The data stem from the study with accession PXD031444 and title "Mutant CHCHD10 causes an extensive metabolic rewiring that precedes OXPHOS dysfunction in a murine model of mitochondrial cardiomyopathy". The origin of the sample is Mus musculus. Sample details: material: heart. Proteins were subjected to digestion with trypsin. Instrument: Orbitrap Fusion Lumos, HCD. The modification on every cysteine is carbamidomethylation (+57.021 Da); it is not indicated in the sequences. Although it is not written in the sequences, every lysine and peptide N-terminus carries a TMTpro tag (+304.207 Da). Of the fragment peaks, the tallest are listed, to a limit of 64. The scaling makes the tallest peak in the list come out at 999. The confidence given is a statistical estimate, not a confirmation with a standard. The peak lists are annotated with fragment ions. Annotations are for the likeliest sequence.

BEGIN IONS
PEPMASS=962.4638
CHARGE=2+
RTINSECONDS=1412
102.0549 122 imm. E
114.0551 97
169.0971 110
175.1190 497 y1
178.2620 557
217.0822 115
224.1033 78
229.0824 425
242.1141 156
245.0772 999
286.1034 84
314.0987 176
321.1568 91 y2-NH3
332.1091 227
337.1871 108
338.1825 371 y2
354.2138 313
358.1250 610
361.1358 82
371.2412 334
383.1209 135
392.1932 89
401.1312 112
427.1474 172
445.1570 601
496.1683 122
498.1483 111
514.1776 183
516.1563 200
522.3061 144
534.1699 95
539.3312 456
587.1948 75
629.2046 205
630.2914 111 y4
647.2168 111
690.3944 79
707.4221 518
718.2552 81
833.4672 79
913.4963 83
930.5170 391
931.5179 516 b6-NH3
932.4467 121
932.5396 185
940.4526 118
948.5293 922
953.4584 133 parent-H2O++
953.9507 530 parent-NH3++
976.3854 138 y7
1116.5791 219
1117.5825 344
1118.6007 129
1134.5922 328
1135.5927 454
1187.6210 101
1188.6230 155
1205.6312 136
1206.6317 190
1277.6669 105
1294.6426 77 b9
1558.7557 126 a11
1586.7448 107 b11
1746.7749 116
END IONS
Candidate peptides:
- STGLREGCEYEYR - 90%
Modified residues: only the fixed ones
Precursor mass error: +0.7 ppm
Bonds covered: 4 of 12
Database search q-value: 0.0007
Protein: Titin (Ttn, A2ASS6)
Residues: 27833-27845
Protein's organism: Mus musculus
Neutral mass: 1922.913 Da